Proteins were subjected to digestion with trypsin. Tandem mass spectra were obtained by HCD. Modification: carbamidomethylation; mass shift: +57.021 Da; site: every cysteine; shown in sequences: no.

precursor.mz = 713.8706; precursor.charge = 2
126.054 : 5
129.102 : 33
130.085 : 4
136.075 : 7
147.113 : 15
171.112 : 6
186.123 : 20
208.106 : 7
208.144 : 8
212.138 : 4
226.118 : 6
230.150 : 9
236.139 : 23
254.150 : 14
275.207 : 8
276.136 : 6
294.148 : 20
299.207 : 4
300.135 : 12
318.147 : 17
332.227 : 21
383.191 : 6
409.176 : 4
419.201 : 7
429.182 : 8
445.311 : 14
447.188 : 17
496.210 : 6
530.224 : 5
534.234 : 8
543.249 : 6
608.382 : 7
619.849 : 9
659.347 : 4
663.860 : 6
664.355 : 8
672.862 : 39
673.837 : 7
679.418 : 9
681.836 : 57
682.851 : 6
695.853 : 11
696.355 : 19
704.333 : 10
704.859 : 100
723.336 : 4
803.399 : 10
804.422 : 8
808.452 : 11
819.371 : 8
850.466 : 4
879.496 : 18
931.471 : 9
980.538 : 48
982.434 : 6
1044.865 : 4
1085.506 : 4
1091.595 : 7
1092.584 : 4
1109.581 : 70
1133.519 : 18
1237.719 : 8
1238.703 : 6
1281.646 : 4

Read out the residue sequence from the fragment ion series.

The uncharged mass of the precursor at m/z 713.8706 (2+) is 1425.727 Da.

y ladder as read from the C-terminus, with water plus a proton (19.018) as the base:
y1 147.113: +128.095 = K
y2 275.207: +128.094 = K
y3 332.227: +57.020 = G
y4 445.311: +113.084 = L/I
y5 608.382: +163.071 = Y
y6 679.418: +71.036 = A
y7 808.452: +129.034 = E
y8 879.496: +71.044 = A
y9 980.538: +101.042 = T
y10 1109.581: +129.043 = E
Spacing between the final y ion and MH+: 317.15 = a gap of unknown composition

b series read N-terminus first; origin at a proton (1.007):
b2 318.147: +317.140 = a gap that fits M + W (order open)
b3 447.188: +129.041 = E
b 982.434: +535.246 = a gap of unknown composition

Partial sequence: <317.140>ETAEAYLGKK. L is written for L/I.

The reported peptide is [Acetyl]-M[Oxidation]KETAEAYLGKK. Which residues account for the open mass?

[Acetyl]-M[Oxidation]K accounts for the 317.140 gap (calc. 317.141).
Whole peptide: calculated 1425.717 Da, measured 1425.727.

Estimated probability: 0.90
Interpreted peaks:
mz,ion
147.113,y1 +K
275.207,y2 +K
332.227,y3 +G
445.311,y4 +L
608.382,y5 +Y
679.418,y6 +A
808.452,y7 +E
879.496,y8 +A
980.538,y9 +T
1109.581,y10 +E
318.147,b2 +[Acetyl]-M[Oxidation]K
447.188,b3 +E
982.434,b8
129.102,y1-H2O
130.085,y1-NH3
254.150,b2-CH4SO
300.135,b2-H2O
383.191,b3-CH4SO
429.182,b3-H2O
530.224,b4-H2O
419.201,a3
704.859,prec-H2O++
171.112,internal LG
186.123,internal GK
299.207,internal LGK
136.075,immonium Y